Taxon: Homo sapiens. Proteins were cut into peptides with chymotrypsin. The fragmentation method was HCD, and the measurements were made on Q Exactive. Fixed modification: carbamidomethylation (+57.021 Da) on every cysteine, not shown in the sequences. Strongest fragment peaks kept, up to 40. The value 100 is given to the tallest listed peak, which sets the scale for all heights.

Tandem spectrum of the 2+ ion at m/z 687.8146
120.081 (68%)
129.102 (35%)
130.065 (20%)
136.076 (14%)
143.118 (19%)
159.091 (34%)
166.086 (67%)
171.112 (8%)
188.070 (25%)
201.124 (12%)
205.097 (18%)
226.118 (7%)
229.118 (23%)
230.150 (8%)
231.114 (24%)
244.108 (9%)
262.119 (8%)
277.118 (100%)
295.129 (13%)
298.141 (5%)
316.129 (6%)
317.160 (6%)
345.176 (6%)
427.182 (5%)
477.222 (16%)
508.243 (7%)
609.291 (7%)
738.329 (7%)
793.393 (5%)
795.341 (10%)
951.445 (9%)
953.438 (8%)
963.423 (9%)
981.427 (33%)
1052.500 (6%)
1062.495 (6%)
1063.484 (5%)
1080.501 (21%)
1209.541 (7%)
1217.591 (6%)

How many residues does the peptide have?
11 residues.

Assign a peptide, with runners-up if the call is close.
TKDYTEGWVEF
Posterior probability: 99%
Runners-up: none in contention

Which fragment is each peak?
120.081  imm. F
136.076  imm. Y
159.091  imm. W
166.086  y1
201.124  internal-VE-CO
229.118  internal-VE
230.150  b2
244.108  internal-GW
277.118  y2-H2O
295.129  y2
345.176  b3
508.243  b4
609.291  b5
738.329  b6
953.438  a8
963.423  b8-H2O
981.427  b8
1052.500  a9
1062.495  b9-H2O
1063.484  b9-NH3
1080.501  b9
1209.541  b10

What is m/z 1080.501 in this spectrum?
For m/z 1080.501, the assignment is b9: the first 9 residues (TKDYTEGWV), charge 1+.

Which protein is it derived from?
Activator of basal transcription 1 (ABT1, Q9ULW3), residues 102 to 112.

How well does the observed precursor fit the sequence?
Expected m/z 687.8142; deviation +0.5 ppm.